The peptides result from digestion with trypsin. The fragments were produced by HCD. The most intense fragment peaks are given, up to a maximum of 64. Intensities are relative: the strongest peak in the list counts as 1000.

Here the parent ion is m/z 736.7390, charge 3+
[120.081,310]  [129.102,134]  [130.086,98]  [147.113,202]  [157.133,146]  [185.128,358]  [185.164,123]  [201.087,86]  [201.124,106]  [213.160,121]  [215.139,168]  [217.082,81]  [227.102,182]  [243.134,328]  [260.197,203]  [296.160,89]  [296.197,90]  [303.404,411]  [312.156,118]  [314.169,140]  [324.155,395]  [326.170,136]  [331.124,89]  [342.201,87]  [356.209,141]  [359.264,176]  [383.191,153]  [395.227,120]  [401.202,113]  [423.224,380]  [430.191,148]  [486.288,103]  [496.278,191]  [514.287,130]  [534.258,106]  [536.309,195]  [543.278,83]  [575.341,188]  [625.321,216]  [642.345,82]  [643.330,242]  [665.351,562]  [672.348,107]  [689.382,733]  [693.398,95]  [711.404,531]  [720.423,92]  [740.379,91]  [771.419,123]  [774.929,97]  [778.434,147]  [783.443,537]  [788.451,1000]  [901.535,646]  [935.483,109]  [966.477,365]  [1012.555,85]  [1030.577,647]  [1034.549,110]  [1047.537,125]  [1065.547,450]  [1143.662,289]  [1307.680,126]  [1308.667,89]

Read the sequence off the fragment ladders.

The precursor at m/z 736.7390, charge 3+, has a neutral mass of 2207.195 Da.

Reading from the C-terminal end, the y series starts at water plus a proton (19.018):
y1 147.113: +128.095 = K
y2 260.197: +113.084 = L/I
y3 359.264: +99.067 = V
y5 575.341: +216.077 = a mass that would fit D + T, or E + S
y6 689.382: +114.041 = N
y7 788.451: +99.069 = V
y8 901.535: +113.084 = L/I
y9 1030.577: +129.042 = E
y10 1143.662: +113.085 = L/I
Difference between MH+ and the last y ion: 1064.54 = unidentified residues

b series | from N-terminus | start H+ (1.007):
b2 185.128: +184.121 = a mass that would fit A + L/I
b3 314.169: +129.041 = E
b4 401.202: +87.033 = S
b5 514.287: +113.085 = L/I
b6 643.330: +129.043 = E
b7 740.379: +97.049 = P
b9 966.477: +226.098 = a mass that would fit E + P
b10 1065.547: +99.070 = V
b12 1307.680: +242.133 = a mass that would fit E + L/I, or K + N

Putting the steps together: {184.121}ESLEP{226.098}VLELVN{216.077}VLK. This is not a full sequence. Each L may be isoleucine.

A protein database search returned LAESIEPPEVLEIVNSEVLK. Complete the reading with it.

184.121 Da is LA, whose residues add up to 184.121.
226.098 Da is PE, whose residues add up to 226.095.
216.077 Da is SE, whose residues add up to 216.075.
Total: 2207.194 Da calculated, 2207.195 Da from the precursor.

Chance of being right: 99%
What each peak is:
129.102 → y1-H2O+
130.086 → y1-NH3+
147.113 → y1+
157.133 → a2+
185.128 → b2+
185.164 → internal VL-CO
201.087 → internal AE
201.124 → internal SI
213.160 → internal VL
215.139 → internal IE-CO
217.082 → internal ES
227.102 → internal EP
243.134 → internal IE
260.197 → y2+
296.160 → b3-H2O+
314.169 → b3+
324.155 → internal EPP
326.170 → internal PEV
331.124 → internal NSE
342.201 → internal EVL
359.264 → y3+
383.191 → b4-H2O+
401.202 → b4+
423.224 → internal PPEV
430.191 → internal VNSE
496.278 → b5-H2O+
514.287 → b5+
536.309 → internal PPEVL
575.341 → y5+
625.321 → b6-H2O+
643.330 → b6+
665.351 → internal PPEVLE
689.382 → y6+
740.379 → b7+
771.419 → y7-NH3+
774.929 → y14-NH3++
783.443 → y14++
788.451 → y7+
901.535 → y8+
966.477 → b9+
1030.577 → y9+
1047.537 → b10-H2O+
1065.547 → b10+
1143.662 → y10+
1307.680 → b12+